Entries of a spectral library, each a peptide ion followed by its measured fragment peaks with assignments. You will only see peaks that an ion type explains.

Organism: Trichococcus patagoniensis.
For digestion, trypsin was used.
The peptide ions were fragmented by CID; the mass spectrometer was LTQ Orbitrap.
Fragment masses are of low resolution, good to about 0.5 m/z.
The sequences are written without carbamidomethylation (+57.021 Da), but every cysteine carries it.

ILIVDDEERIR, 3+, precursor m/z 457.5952
199.14 4 a2+
439.26 13 b4+
440.15 2 b4+ M+1
466.85 3 y7++
516.39 13 y8++
572.74 100 y9++
629.36 12 y10++
ID confidence: very high